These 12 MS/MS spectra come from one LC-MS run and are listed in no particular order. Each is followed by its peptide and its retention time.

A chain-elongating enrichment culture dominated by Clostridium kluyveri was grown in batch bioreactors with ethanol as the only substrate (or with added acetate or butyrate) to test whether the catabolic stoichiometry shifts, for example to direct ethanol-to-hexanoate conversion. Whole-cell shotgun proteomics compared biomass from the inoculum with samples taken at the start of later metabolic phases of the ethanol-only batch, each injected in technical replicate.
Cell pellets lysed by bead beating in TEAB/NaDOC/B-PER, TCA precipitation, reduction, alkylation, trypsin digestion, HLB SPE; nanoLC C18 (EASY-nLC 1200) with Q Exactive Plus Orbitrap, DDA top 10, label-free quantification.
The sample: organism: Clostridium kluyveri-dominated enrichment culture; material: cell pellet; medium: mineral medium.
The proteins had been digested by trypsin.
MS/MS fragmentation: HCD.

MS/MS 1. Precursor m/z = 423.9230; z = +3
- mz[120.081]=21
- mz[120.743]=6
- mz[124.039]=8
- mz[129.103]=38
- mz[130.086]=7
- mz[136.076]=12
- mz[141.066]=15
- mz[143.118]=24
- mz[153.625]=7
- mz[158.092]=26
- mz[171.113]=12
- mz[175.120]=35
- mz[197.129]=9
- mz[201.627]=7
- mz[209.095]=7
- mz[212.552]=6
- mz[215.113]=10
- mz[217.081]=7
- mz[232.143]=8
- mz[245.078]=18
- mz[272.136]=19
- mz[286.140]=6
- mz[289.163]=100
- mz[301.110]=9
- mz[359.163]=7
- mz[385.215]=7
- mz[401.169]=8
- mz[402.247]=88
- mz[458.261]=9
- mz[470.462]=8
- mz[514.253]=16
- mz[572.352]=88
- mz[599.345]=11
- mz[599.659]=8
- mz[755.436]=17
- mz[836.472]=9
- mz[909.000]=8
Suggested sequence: LKDEIVGLLGGR, 0.98
Fragment ions: y1 at 175.120, y2 at 232.143, y3 at 289.163, y4 at 402.247, y4++ at 201.627, y6 at 572.352, b5 at 599.345, b7 at 755.436, y1-NH3 at 158.092, y2-NH3 at 215.113, y3-NH3 at 272.136, y4-NH3 at 385.215, int. GL-CO at 143.118, int. GL at 171.113, int. DE-CO at 217.081, int. DE at 245.078
RT (min): 76.9

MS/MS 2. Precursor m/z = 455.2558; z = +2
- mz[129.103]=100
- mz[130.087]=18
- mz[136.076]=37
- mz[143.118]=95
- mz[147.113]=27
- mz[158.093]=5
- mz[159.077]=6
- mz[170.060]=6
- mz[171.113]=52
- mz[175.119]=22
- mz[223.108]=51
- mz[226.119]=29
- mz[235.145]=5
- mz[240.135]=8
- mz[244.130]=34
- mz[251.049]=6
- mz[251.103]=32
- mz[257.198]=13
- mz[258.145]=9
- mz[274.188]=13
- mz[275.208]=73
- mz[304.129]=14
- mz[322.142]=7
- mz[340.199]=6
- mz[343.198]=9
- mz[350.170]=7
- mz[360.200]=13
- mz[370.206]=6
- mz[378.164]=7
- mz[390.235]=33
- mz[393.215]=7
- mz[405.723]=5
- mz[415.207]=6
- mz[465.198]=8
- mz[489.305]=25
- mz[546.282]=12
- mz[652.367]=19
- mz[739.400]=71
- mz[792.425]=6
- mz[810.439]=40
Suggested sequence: VASYVDKK, 0.99
Fragment ions: y1 at 147.113, y2 at 275.208, y3 at 390.235, y4 at 489.305, y5 at 652.367, y6 at 739.400, y6++ at 370.206, y7 at 810.439, y7++ at 405.723, b2 at 171.113, b3 at 258.145, y1-H2O at 129.103, y1-NH3 at 130.087, y2-H2O at 257.198, y7-H2O at 792.425, b3-H2O at 240.135, a2 at 143.118, int. AS at 159.077, int. SY-CO at 223.108, int. DK at 244.130, int. SY at 251.103, int. ASY-H2O at 304.129, int. ASY at 322.142, int. VDK at 343.198, int. SYV at 350.170, int. YVD at 378.164, int. SYVD at 465.198, Y immonium at 136.076
RT (min): 4.4

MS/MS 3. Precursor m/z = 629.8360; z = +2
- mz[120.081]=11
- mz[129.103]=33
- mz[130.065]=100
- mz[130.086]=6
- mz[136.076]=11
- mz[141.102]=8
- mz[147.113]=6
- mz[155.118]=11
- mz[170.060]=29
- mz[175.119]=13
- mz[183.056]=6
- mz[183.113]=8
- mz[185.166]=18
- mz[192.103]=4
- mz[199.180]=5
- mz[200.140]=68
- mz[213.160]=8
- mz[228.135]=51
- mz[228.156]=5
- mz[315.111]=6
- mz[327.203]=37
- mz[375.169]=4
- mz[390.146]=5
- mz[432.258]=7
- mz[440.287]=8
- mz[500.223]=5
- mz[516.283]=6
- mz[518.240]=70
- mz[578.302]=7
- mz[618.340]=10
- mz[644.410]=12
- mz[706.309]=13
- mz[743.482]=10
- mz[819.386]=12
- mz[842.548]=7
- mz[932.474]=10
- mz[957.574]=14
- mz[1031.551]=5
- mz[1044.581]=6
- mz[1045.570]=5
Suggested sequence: NIVIIGMPGC(+57.02)GK, 0.99
Fragment ions: y1 at 147.113, y5 at 518.240, y7 at 706.309, y8 at 819.386, y9 at 932.474, b2 at 228.135, b3 at 327.203, b4 at 440.287, y1-H2O at 129.103, y1-NH3 at 130.086, a2 at 200.140, int. IV-CO at 185.166, int. IV at 213.160, int. PGC(+57.02) at 315.111
RT (min): 77.2

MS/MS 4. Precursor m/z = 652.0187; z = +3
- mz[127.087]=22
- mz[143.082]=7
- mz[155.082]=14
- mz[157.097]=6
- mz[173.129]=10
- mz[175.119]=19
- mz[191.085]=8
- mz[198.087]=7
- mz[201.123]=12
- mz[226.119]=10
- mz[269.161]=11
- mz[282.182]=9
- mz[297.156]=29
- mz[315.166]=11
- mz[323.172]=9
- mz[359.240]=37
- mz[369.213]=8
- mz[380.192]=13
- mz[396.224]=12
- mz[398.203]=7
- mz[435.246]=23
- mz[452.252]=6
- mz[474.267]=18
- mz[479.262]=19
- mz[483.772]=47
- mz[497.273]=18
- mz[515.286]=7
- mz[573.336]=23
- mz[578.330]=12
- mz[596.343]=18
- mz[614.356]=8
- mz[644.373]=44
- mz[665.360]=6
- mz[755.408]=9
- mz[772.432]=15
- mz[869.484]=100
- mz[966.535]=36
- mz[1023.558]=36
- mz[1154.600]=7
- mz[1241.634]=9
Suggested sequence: VGGTVTVVSMGPPQAVDALR, 0.99
Fragment ions: y1 at 175.119, y3 at 359.240, y4 at 474.267, y5 at 573.336, y6 at 644.373, y7 at 772.432, y8 at 869.484, y8++ at 435.246, y9 at 966.535, y9++ at 483.772, y10 at 1023.558, y11 at 1154.600, y12 at 1241.634, b2 at 157.097, b4 at 315.166, b6 at 515.286, b7 at 614.356, y7-NH3 at 755.408, b4-H2O at 297.156, b5-H2O at 396.224, b6-H2O at 497.273, b7-H2O at 596.343, int. GP-CO at 127.087, int. GP at 155.082, int. TV-CO at 173.129, int. TV at 201.123, int. PQ at 226.119, int. PPQ at 323.172, int. GPPQ at 380.192
RT (min): 95.1

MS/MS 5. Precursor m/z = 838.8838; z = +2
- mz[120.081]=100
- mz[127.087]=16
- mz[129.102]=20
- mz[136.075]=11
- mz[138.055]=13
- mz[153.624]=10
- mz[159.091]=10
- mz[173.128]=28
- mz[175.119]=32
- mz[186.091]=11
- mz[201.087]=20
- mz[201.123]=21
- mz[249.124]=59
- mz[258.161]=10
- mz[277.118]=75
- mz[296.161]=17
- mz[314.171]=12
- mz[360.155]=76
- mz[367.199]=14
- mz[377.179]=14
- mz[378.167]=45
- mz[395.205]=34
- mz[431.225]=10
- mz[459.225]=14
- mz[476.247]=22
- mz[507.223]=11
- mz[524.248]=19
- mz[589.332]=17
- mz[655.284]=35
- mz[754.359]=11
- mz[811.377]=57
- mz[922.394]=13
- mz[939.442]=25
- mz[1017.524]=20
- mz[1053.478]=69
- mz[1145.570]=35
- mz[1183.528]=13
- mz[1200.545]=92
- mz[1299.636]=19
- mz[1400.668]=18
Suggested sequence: FETVFNQGVMEGYR, 0.90
Fragment ions: y1 at 175.119, y3 at 395.205, y4 at 524.248, y5 at 655.284, y6 at 754.359, y7 at 811.377, y8 at 939.442, y9 at 1053.478, y10 at 1200.545, y11 at 1299.636, y12 at 1400.668, b2 at 277.118, b3 at 378.167, y4-NH3 at 507.223, y10-NH3 at 1183.528, b3-H2O at 360.155, b4-H2O at 459.225, a2 at 249.124, int. TV-CO at 173.128, int. TV at 201.123, F immonium at 120.081, Y immonium at 136.075
RT (min): 95.7

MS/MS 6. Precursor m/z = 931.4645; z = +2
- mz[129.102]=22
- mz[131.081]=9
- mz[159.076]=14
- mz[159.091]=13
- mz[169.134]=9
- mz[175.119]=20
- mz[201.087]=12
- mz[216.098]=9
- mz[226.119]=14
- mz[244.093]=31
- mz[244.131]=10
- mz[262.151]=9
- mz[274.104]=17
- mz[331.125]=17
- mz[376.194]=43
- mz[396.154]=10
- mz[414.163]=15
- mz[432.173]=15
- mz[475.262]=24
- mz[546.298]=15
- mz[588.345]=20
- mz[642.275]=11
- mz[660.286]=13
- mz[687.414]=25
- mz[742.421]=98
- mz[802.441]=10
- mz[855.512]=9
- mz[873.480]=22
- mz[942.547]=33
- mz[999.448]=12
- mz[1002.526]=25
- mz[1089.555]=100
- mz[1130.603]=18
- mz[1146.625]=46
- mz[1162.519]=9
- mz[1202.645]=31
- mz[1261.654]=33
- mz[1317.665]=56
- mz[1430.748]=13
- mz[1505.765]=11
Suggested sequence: SAGDTIDISEADVIVSGGR, 0.99
Fragment ions: y1 at 175.119, y4 at 376.194, y5 at 475.262, y6 at 588.345, y7 at 687.414, y8 at 802.441, y9 at 873.480, y10 at 1002.526, y11 at 1089.555, y12 at 1202.645, y13 at 1317.665, y14 at 1430.748, b2 at 159.076, b3 at 216.098, b4 at 331.125, b5 at 432.173, b7 at 660.286, b5-H2O at 414.163, b7-H2O at 642.275, a2 at 131.081, int. EA at 201.087, int. VSG-H2O at 226.119, int. AGD at 244.093, int. VSG at 244.131, int. GDT at 274.104
RT (min): 99.8

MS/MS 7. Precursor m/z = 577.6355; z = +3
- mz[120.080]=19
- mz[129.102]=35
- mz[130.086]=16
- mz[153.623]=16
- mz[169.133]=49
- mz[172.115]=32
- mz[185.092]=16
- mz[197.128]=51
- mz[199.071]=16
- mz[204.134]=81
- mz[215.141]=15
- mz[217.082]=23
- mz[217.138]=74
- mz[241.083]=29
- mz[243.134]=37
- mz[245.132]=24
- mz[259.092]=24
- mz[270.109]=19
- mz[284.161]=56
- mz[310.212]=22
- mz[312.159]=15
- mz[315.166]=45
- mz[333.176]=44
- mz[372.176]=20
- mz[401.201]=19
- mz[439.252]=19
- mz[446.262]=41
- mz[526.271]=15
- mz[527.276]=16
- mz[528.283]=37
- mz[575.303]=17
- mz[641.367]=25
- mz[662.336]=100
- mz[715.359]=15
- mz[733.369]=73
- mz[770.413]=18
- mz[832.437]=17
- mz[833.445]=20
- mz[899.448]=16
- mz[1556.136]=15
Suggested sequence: MLSPVIEEVASELEGK, 0.99
Fragment ions: y2 at 204.134, y3 at 333.176, y4 at 446.262, y5 at 575.303, y6 at 662.336, y7 at 733.369, y8 at 832.437, b2 at 245.132, b5 at 528.283, b6 at 641.367, b7 at 770.413, b8 at 899.448, y1-H2O at 129.102, y1-NH3 at 130.086, y3-H2O at 315.166, y7-H2O at 715.359, a2 at 217.138, int. PV-CO at 169.133, int. SP at 185.092, int. PV at 197.128, int. SE-H2O at 199.071, int. IE-CO at 215.141, int. SE at 217.082, int. EE-H2O at 241.083, int. IE at 243.134, int. EE at 259.092, int. SPV at 284.161, int. PVI at 310.212, int. IEE at 372.176, int. ASEL at 401.201, int. PVIE at 439.252
RT (min): 120.1

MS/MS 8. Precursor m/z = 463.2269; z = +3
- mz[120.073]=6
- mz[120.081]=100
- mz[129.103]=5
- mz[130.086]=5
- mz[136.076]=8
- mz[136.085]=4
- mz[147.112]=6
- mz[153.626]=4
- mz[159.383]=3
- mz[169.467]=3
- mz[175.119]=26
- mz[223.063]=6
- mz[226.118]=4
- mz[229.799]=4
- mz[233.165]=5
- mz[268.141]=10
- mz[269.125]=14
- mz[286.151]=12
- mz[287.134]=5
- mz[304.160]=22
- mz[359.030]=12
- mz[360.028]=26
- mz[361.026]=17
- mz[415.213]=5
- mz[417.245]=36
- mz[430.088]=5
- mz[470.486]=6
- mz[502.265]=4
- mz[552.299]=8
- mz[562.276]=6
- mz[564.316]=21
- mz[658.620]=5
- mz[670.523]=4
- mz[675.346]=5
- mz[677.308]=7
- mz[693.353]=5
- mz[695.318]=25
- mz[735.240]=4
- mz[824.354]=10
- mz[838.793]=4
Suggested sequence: ERFFDEFLER, 0.99
Fragment ions: y1 at 175.119, y2 at 304.160, y3 at 417.245, y4 at 564.316, y5 at 693.353, b2 at 286.151, b5 at 695.318, b6 at 824.354, y2-NH3 at 287.134, y5-H2O at 675.346, b2-H2O at 268.141, b2-NH3 at 269.125, b3-H2O at 415.213, b4-H2O at 562.276, b5-H2O at 677.308, F immonium at 120.081
RT (min): 94.0

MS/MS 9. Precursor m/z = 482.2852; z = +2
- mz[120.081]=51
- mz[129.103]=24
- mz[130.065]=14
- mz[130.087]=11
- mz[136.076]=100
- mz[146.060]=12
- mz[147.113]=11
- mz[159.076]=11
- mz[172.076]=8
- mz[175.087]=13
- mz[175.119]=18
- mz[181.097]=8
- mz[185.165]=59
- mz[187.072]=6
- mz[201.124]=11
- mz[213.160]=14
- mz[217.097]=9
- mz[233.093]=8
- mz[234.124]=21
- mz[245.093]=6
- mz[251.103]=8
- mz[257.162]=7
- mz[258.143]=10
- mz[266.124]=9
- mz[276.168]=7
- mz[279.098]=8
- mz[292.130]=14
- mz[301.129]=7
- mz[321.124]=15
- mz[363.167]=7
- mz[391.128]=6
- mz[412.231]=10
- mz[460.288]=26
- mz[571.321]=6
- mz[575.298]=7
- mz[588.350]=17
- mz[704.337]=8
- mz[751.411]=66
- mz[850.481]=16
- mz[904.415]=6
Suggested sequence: IVYQALTR, 0.99
Fragment ions: y1 at 175.119, y2 at 276.168, y4 at 460.288, y5 at 588.350, y6 at 751.411, y7 at 850.481, b2 at 213.160, y5-NH3 at 571.321, a2 at 185.165, int. YQ at 292.130, int. YQA at 363.167, Y immonium at 136.076
RT (min): 41.2

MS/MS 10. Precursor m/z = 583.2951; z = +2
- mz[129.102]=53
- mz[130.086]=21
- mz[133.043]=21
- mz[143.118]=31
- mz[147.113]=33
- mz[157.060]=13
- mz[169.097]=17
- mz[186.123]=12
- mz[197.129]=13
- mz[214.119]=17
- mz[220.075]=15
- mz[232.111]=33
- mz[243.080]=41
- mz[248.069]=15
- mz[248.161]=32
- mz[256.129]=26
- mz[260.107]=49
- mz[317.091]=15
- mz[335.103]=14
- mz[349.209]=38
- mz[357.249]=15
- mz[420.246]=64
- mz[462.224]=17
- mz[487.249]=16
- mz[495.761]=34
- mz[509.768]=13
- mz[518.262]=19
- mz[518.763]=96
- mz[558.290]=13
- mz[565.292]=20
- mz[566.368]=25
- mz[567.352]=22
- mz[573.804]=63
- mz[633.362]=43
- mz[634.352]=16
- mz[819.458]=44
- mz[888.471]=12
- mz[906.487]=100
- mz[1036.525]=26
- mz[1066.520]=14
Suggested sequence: VC(+57.02)SSVNVATTK, 0.99
Fragment ions: y1 at 147.113, y2 at 248.161, y3 at 349.209, y4 at 420.246, y6 at 633.362, y8 at 819.458, y9 at 906.487, y10 at 1066.520, b2 at 260.107, y1-H2O at 129.102, y1-NH3 at 130.086, y9-H2O at 888.471, a2 at 232.111, int. VN-CO at 186.123, int. VN at 214.119, int. C(+57.02)S-CO at 220.075, int. C(+57.02)S at 248.069, int. C(+57.02)SS-H2O at 317.091, int. C(+57.02)SS at 335.103, C(cam) immonium at 133.043
RT (min): 18.9

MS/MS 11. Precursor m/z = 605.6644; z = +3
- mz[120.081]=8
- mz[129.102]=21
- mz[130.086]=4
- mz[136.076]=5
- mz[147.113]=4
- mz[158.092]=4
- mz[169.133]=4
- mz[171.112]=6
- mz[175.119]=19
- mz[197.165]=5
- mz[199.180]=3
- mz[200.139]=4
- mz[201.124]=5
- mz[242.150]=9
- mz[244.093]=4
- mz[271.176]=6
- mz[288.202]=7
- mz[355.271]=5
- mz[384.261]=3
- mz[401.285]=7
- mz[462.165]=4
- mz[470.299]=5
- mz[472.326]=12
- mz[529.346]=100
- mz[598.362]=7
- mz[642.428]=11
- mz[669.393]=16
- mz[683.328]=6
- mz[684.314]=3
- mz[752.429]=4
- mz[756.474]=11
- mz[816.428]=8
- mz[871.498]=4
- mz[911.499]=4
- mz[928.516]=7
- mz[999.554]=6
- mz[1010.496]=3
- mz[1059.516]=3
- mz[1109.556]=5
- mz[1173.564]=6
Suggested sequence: KLLDQAM(+15.99)AGDNIGALLR, 0.99
Fragment ions: y1 at 175.119, y2 at 288.202, y3 at 401.285, y4 at 472.326, y5 at 529.346, y6 at 642.428, y7 at 756.474, y8 at 871.498, y9 at 928.516, y10 at 999.554, b3 at 355.271, b4 at 470.299, b5 at 598.362, b6 at 669.393, b7 at 816.428, b10 at 1059.516, b11 at 1173.564, y1-NH3 at 158.092, y2-NH3 at 271.176, y3-NH3 at 384.261, y9-NH3 at 911.499, b3-H2O++ at 169.133, b7-CH4SO at 752.429, b11-CH4SO at 1109.556, int. IG at 171.112, int. IGA at 242.150, int. DQ at 244.093, int. DQAM(+15.99) at 462.165
RT (min): 89.8

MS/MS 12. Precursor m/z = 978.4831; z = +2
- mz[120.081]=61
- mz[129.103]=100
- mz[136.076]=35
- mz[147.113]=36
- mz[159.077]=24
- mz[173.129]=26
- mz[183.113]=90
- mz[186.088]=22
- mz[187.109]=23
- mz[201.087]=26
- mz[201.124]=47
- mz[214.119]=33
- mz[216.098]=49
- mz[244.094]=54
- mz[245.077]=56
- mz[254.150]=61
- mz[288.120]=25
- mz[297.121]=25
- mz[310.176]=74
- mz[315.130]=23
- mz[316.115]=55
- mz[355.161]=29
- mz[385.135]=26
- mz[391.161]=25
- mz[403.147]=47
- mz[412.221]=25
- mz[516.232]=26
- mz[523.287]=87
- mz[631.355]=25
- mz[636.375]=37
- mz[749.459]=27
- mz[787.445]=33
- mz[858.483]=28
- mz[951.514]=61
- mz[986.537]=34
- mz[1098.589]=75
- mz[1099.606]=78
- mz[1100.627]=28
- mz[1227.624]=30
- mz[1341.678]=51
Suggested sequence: ISAEDVNEFSDLINVYK, 0.99
Fragment ions: y1 at 147.113, y2 at 310.176, y4 at 523.287, y5 at 636.375, y6 at 749.459, y8 at 951.514, y9 at 1098.589, y10 at 1227.624, y11 at 1341.678, b2 at 201.124, b5 at 516.232, y1-H2O at 129.103, b2-H2O at 183.113, b3-H2O at 254.150, a2 at 173.129, int. SA at 159.077, int. AE at 201.087, int. VN at 214.119, int. NE-CO at 216.098, int. NE at 244.094, int. ED at 245.077, int. SAE at 288.120, int. AED at 316.115, int. NEF at 391.161, int. SAED at 403.147, F immonium at 120.081, Y immonium at 136.076
RT (min): 114.5